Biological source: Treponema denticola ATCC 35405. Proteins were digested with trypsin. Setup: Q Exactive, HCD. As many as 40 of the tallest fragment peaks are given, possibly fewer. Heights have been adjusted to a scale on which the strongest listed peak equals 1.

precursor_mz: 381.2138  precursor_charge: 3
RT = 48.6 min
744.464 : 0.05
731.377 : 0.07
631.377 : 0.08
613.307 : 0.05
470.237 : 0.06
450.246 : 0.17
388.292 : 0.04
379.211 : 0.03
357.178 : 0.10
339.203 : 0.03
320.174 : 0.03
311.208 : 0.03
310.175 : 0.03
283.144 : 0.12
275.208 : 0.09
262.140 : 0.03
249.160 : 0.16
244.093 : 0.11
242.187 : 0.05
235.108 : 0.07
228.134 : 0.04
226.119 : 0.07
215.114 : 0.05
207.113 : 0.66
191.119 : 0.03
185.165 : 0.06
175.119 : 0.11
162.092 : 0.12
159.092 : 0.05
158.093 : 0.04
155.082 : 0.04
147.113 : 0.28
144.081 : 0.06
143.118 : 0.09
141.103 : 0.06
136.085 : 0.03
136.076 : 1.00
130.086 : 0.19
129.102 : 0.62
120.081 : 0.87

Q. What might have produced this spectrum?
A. SFYLNELKK
Confidence: firm

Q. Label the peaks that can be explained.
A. 120.081 -> imm F, 129.102 -> y1-H2O, 130.086 -> y1-NH3, 136.076 -> imm Y, 147.113 -> y1, 207.113 -> a2, 228.134 -> int(LN), 235.108 -> b2, 242.187 -> int(LK), 244.093 -> int(NE), 275.208 -> y2, 357.178 -> int(LNE), 388.292 -> y3, 631.377 -> y5, 744.464 -> y6

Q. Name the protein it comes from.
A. Glucose-6-phosphate isomerase (pgi, Q73K18), residues 121 to 129.

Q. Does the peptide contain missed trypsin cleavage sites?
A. The number of missed sites is 1: after K8.

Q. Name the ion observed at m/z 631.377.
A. m/z 631.377 represents y5, namely the last 5 residues (NELKK), charge 1+.

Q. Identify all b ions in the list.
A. b2.